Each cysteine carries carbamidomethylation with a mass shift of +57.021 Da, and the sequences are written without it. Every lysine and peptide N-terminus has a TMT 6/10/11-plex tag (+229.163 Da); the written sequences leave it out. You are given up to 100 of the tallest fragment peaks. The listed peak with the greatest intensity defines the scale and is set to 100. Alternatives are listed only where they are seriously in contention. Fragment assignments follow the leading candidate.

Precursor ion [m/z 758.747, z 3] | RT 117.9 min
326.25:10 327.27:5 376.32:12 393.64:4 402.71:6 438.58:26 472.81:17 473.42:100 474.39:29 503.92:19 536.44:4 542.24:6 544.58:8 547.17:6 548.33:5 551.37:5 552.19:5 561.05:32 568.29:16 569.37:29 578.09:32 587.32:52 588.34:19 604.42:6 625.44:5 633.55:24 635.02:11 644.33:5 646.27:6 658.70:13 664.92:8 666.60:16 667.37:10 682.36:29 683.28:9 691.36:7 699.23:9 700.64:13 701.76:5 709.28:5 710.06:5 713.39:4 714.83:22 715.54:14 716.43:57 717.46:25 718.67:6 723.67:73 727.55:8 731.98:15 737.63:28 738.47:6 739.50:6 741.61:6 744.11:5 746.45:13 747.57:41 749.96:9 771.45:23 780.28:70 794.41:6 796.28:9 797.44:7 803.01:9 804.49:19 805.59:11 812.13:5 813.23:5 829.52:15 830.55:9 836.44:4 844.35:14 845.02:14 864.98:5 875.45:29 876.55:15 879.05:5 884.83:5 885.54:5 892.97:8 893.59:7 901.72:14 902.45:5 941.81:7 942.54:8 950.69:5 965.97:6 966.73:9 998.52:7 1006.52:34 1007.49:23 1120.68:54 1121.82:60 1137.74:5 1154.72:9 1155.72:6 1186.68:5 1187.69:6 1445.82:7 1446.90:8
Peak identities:
* 376.32 = y1 +K
* 473.42 = y2 +P
* 587.32 = y3 +N
* 716.43 = y4 +E
* 829.52 = y5 +L
* 942.54 = y6 +L
* 1154.72 = y8 +PD
* 578.09 = y8^2
* 635.02 = y9^2 +N
* 700.64 = y10^2 +M
* 604.42 = b3 +QVM[+15.9949]
* 691.36 = b4 +S
* 804.49 = b5 +L
* 875.45 = b6 +A
* 1006.52 = b7 +M
* 503.92 = b7^2
* 1120.68 = b8 +N
* 561.05 = b8^2
* 1445.82 = b11 +PDL
* 723.67 = b11^2
* 780.28 = b12^2 +L
* 844.35 = b13^2 +E
* 901.72 = b14^2 +N
* 474.39 = y2 M+1
* 588.34 = y3 M+1
* 717.46 = y4 M+1
* 805.59 = b5 M+1
* 830.55 = y5 M+1
* 876.55 = b6 M+1
* 1007.49 = b7 M+1
* 1155.72 = y8 M+1
Candidate: QVM[+15.9949]SLAMNPDLLENPK, very high, 99%
Modifications: oxidation on M3 | Explained intensity: 53% | Backbone bonds with an ion: 12 of 15 | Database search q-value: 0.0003 | Taxon: Paratrimastix pyriformis | Neutral mass: 2273.219 Da | Order not shown by the fragments: Q1-M3, P9-D10

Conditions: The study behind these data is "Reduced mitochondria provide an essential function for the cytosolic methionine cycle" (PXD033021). Taxonomy: Paratrimastix pyriformis. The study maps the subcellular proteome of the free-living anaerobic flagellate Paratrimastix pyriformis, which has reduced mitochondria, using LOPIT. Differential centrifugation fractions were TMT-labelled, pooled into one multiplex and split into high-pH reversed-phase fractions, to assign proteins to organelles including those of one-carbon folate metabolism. Sample conditions: material: cells; tmt channels: differential centrifugation subcellular fractions (LOPIT). The sample was digested using trypsin. Fragmentation by CID; spectra measured on Orbitrap Fusion. Fragment masses are of low resolution, good to about 0.5 m/z.